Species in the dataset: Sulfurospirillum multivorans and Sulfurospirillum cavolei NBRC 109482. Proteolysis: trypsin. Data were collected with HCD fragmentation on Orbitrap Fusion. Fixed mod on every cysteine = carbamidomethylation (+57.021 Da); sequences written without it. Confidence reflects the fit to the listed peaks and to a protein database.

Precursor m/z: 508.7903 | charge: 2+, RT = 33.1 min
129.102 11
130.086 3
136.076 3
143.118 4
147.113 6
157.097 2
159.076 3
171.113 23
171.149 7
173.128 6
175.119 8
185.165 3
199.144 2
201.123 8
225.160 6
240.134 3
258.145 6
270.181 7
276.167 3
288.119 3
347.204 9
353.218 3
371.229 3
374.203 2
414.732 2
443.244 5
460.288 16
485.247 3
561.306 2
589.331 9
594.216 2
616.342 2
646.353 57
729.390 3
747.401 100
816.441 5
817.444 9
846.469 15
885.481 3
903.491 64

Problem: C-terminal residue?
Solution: The residue is arginine (R).

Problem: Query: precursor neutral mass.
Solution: 1015.566 Da; that is (m/z − 1.00728) times 2.

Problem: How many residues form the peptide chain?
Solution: It contains 10 residues.

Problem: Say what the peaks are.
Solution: y7 = 747.401, y9 = 903.491, y6 = 646.353, b2 = 171.113, y4 = 460.288, y8 = 846.469, internal GV-CO = 129.102, y5 = 589.331, y3 = 347.204, y1 = 175.119, internal VT = 201.123, b3 = 270.181, internal VT-CO = 173.128, internal GVT = 258.145, y9-H2O^2 = 443.244, a2 = 143.118, y9-H2O = 885.481, internal TGE = 288.119, b4 = 371.229, internal GVT-H2O = 240.134, b4-H2O = 353.218, y7-H2O = 729.390, internal TG = 159.076, y2 = 276.167, internal GV = 157.097, y8-H2O^2 = 414.732, y7^2 = 374.203

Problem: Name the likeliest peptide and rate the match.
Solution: IGVTGEIATR
P(correct): 99%

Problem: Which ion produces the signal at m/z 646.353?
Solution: You are looking at y6 at m/z 646.353, which corresponds to the last 6 residues (GEIATR), charge 1+.

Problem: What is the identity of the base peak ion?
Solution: Peak m/z 747.401 -> y7: the last 7 residues (TGEIATR), charge 1+.